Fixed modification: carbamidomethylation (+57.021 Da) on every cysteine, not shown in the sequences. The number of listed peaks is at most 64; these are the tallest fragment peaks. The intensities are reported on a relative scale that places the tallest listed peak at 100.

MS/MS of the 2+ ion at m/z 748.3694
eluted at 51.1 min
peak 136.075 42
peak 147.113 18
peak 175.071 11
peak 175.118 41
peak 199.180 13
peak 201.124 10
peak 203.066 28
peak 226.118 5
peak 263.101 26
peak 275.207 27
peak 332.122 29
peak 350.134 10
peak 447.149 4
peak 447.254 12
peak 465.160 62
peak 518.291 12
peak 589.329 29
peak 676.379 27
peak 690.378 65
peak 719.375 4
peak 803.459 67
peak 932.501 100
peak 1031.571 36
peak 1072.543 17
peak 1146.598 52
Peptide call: DSFDVELTAAGDKK
Estimated confidence: high, 99%
Chemical formula: C64H102N16O25
Monoisotopic mass: 1494.7202 Da
Explained intensity: 79%
Cleavages seen: 11 of 13
Residues whose order the peaks leave open: D1-S2, G11-D12
Peak identities: y1 at 147.11, a2 at 175.07, b2 at 203.07, internal FD at 263.10, y2 at 275.21, b3-H2O at 332.12, b3 at 350.13, b4-H2O at 447.15, y4 at 447.25, b4 at 465.16, y5 at 518.29, y6 at 589.33, y7 at 690.38, y8 at 803.46, y9 at 932.50, y10 at 1031.57, y11 at 1146.60

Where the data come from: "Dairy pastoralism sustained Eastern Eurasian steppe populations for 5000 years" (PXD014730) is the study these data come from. Ancient dental calculus from individuals at archaeological sites in the Eastern Eurasian steppe was analysed by shotgun proteomics to detect dietary milk proteins. The aim was to date the onset of ruminant and horse dairying across about 5000 years. Sample details: organism: Homo sapiens (ancient); material: dental calculus; extract: demineralized, SP3 protein extraction. The peptides result from digestion with trypsin. Measurements were performed with Q Exactive as the instrument.